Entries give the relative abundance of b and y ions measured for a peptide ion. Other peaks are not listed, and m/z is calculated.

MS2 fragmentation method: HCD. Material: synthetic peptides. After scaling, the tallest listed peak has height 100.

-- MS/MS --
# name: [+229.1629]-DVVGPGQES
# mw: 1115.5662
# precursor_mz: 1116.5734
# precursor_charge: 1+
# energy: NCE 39
#Product m/z,relative abundance [%],assignment
345.197,100,b(1)
444.266,64,b(2)
517.225,4,y(5)
543.334,28,b(3)
574.247,2,y(6)
600.355,17,b(4)
697.408,1,b(5)
754.430,3,b(6)
882.488,3,b(7)

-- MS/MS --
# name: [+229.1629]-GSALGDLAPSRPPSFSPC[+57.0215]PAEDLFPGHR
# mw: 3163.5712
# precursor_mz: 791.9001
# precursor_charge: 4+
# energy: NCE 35
#Product m/z,relative abundance [%],assignment
175.119,14,y(1)
233.630,4,y(4)^2+
287.192,2,b(1)
307.164,1,y(5)^2+
312.178,3,y(2)
324.163,2,y(8)^3+
369.199,5,y(3)
374.224,3,b(2)
445.261,19,b(3)
466.252,44,y(4)
558.345,12,b(4)
569.786,6,y(10)^2+
613.320,23,y(5)
615.366,7,b(5)
627.854,9,b(11)^2+
698.327,1,y(12)^2+
726.405,28,y(6)
730.393,100,b(6)
768.423,7,b(14)^2+
841.432,24,y(7)
841.957,10,b(15)^2+
843.477,21,b(7)
885.473,37,b(16)^2+
914.514,22,b(8)
970.474,23,y(8)
1014.015,19,b(18)^2+
1041.511,15,y(9)
1062.541,2,b(19)^2+
1098.059,2,b(20)^2+
1126.039,10,y(20)^2+
1138.564,62,y(10)
1161.558,2,y(21)^2+
1162.581,2,b(21)^2+
1220.094,5,b(22)^2+
1298.595,6,y(11)
1395.647,5,y(12)

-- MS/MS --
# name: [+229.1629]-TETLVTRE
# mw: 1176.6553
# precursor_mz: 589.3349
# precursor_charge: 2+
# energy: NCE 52
#Product m/z,relative abundance [%],assignment
148.060,5,y(1)
304.162,8,y(2)
331.218,20,b(1)
405.209,6,y(3)
460.260,65,b(2)
504.278,5,y(4)
561.308,100,b(3)
617.362,3,y(5)
674.392,35,b(4)
718.409,11,y(6)
773.461,7,b(5)
847.452,5,y(7)

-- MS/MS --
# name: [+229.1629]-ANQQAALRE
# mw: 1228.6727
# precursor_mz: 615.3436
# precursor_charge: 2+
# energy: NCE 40
#Product m/z,relative abundance [%],assignment
148.060,13,y(1)
301.207,54,b(1)
304.162,22,y(2)
415.250,37,b(2)
417.246,12,y(3)
488.283,13,y(4)
541.817,38,b(8)^2+
543.309,55,b(3)
559.320,30,y(5)
671.367,63,b(4)
687.378,21,y(6)
742.405,81,b(5)
813.442,100,b(6)
815.437,19,y(7)
926.526,29,b(7)
929.480,42,y(8)

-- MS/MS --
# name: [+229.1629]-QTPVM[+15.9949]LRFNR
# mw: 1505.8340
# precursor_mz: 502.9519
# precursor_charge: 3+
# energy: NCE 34
#Product m/z,relative abundance [%],assignment
120.081,3,immonium F
175.119,38,y(1)
289.162,7,y(2)
296.669,2,y(4)^2+
353.211,13,y(5)^2+
358.229,23,b(1)
436.230,19,y(3)
459.276,100,b(2)
524.790,4,y(8)^2+
536.313,3,b(7)^2+
556.329,3,b(3)
575.313,18,y(9)^2+
655.398,23,b(4)
666.868,8,b(9)^2+
802.433,3,b(5)

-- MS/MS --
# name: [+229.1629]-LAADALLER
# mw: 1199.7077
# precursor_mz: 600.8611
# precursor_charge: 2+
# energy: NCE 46
#Product m/z,relative abundance [%],assignment
175.119,79,y(1)
304.162,8,y(2)
343.254,24,b(1)
414.291,17,b(2)
417.246,5,y(3)
485.328,8,b(3)
530.330,3,y(4)
600.355,76,b(4)
601.367,100,y(5)
671.393,36,b(5)
716.394,2,y(6)
784.477,7,b(6)
787.431,1,y(7)
858.468,2,y(8)

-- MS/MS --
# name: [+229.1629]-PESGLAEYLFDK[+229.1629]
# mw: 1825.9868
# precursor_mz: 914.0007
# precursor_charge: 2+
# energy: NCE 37
#Product m/z,relative abundance [%],assignment
376.276,72,y(1)
456.266,21,b(2)
491.303,12,y(2)
543.298,10,b(3)
600.319,11,b(4)
638.371,15,y(3)
713.403,16,b(5)
751.455,9,y(4)
784.440,13,b(6)
913.483,28,b(7)
914.518,100,y(5)
1043.561,5,y(6)
1076.546,11,b(8)
1114.598,5,y(7)
1189.630,8,b(9)
1227.682,2,y(8)
1284.704,3,y(9)
1336.699,3,b(10)
1371.736,3,y(10)
1451.726,7,b(11)

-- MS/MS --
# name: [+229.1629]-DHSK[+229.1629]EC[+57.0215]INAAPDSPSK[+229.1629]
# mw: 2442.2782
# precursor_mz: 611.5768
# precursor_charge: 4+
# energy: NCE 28
#Product m/z,relative abundance [%],assignment
280.684,34,y(3)^2+
324.200,11,y(4)^2+
345.197,1,b(1)
376.276,5,y(1)
405.878,3,b(6)^3+
430.240,71,y(6)^2+
443.573,5,b(7)^3+
463.308,14,y(2)
463.777,1,b(4)^2+
465.758,4,y(7)^2+
481.587,40,b(8)^3+
482.256,11,b(2)
505.266,100,b(9)^3+
528.298,2,b(5)^2+
528.945,50,b(10)^3+
560.361,34,y(3)
599.638,5,b(12)^3+
608.313,2,b(6)^2+
628.649,4,b(13)^3+
647.393,12,y(4)
664.855,4,b(7)^2+
721.877,5,b(8)^2+
757.395,17,b(9)^2+
762.419,5,y(5)
792.914,80,b(10)^2+
859.472,23,y(6)
898.954,4,b(12)^2+
942.470,5,b(13)^2+

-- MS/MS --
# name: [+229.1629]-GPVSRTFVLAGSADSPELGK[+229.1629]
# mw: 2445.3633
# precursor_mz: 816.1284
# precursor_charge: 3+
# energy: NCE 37
#Product m/z,relative abundance [%],assignment
287.192,13,b(1)
363.727,6,b(5)^2+
376.276,24,y(1)
386.742,15,y(5)^2+
414.250,4,b(6)^2+
430.258,4,y(6)^2+
433.297,64,y(2)
483.313,6,b(3)
487.785,6,b(7)^2+
537.319,15,b(8)^2+
546.381,44,y(3)
570.345,4,b(4)
593.861,20,b(9)^2+
629.379,15,b(10)^2+
657.890,13,b(11)^2+
675.424,17,y(4)
701.406,20,b(12)^2+
726.446,1,b(5)
736.925,9,b(13)^2+
772.477,52,y(5)
794.438,100,b(14)^2+
837.954,22,b(15)^2+
859.509,42,y(6)
886.481,2,b(16)^2+
951.002,11,b(17)^2+
974.536,12,y(7)
1007.544,3,b(18)^2+
1036.055,2,b(19)^2+
1045.573,5,y(8)
1073.630,3,b(8)
1080.597,3,y(19)^2+
1132.605,2,y(9)
1186.715,3,b(9)
1189.626,7,y(10)
1257.752,2,b(10)
1260.663,5,y(11)
1314.773,1,b(11)
1401.805,1,b(12)
1587.869,5,b(14)
1674.901,1,b(15)

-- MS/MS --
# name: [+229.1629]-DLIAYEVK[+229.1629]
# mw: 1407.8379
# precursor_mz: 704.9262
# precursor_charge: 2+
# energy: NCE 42
#Product m/z,relative abundance [%],assignment
345.197,100,b(1)
376.276,36,y(1)
458.281,60,b(2)
475.344,20,y(2)
571.365,31,b(3)
604.387,9,y(3)
642.402,25,b(4)
767.450,8,y(4)
805.466,8,b(5)
838.487,10,y(5)
934.508,9,b(6)
951.571,3,y(6)
1033.577,1,b(7)
1064.655,2,y(7)

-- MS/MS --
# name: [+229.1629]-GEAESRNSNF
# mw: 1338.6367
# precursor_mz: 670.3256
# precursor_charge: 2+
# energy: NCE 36
#Product m/z,relative abundance [%],assignment
166.086,6,y(1)
280.129,5,y(2)
287.192,10,b(1)
367.161,2,y(3)
416.234,34,b(2)
427.194,2,y(7)^2+
430.227,22,b(6)^2+
487.271,33,b(3)
530.765,12,b(8)^2+
587.786,46,b(9)^2+
616.314,100,b(4)
637.305,5,y(5)
703.346,31,b(5)
724.337,66,y(6)
853.380,9,y(7)
859.447,4,b(6)
924.417,35,y(8)
1053.460,9,y(9)
1060.522,2,b(8)

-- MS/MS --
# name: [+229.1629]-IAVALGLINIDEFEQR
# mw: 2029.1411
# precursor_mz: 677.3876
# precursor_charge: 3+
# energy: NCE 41
#Product m/z,relative abundance [%],assignment
175.119,14,y(1)
303.178,22,y(2)
343.254,11,b(1)
414.291,19,b(2)
432.220,4,y(3)
513.360,34,b(3)
579.289,13,y(4)
584.397,64,b(4)
697.481,22,b(5)
708.331,24,y(5)
754.502,100,b(6)
823.358,25,y(6)
867.586,26,b(7)
936.442,8,y(7)
980.671,1,b(8)
1050.485,18,y(8)
1163.569,4,y(9)

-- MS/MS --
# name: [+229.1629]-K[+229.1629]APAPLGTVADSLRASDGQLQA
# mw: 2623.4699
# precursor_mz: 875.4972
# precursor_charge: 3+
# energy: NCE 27
#Product m/z,relative abundance [%],assignment
218.114,37,y(2)
329.736,11,b(2)^2+
331.198,21,y(3)
413.781,47,b(4)^2+
462.308,11,b(5)^2+
518.850,47,b(6)^2+
547.360,21,b(7)^2+
587.428,5,b(1)
597.884,58,b(8)^2+
631.305,5,y(6)
647.418,79,b(9)^2+
658.465,11,b(2)
682.937,42,b(10)^2+
740.450,63,b(11)^2+
783.966,16,b(12)^2+
826.555,21,b(4)
899.968,5,y(18)^2+
918.559,21,b(14)^2+
945.475,5,y(9)
954.078,11,b(15)^2+
997.594,16,b(16)^2+
1055.107,32,b(17)^2+
1083.618,16,b(18)^2+
1145.591,16,y(11)
1147.647,95,b(19)^2+
1204.189,100,b(20)^2+
1260.618,16,y(12)
1331.655,26,y(13)
1588.792,5,y(16)